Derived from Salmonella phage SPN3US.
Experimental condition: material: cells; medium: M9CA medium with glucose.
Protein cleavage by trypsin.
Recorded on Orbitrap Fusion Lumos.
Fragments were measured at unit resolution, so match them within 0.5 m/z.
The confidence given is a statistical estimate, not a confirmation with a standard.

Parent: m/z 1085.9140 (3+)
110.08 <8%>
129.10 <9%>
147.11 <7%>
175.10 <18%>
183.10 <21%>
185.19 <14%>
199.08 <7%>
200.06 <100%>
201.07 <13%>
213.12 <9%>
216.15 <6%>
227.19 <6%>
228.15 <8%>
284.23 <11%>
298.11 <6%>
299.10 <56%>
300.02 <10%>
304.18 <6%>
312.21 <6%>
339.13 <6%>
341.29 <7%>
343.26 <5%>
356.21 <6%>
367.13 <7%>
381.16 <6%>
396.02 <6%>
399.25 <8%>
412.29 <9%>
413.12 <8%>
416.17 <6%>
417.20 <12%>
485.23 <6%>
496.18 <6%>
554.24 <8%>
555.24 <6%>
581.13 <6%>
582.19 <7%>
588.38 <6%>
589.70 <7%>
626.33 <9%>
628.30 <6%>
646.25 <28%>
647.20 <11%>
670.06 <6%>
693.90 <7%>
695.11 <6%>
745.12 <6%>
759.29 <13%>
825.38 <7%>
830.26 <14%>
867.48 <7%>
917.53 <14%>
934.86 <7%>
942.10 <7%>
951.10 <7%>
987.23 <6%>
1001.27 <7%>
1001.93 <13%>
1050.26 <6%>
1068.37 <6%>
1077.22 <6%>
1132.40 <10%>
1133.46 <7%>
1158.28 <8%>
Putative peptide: AQVINTNSLSLLTQNNLNK[Carbamidomethyl]SQSALGTAIER
Match confidence: fair
Explained peaks: y1 (175.10), b2-17 (183.10), b2 (200.06), b3 (299.10), y2 (304.18), y3-18 (399.25), b4 (412.29), y3 (417.20), y6 (646.25), y6 M+1 (647.20), y7 (759.29), y8 or y15^2 (830.26), y9 (917.53), y17^2 (951.10), y18^2 (1001.93), y11 (1132.40), y11 M+1 (1133.46), y21^2 (1158.28)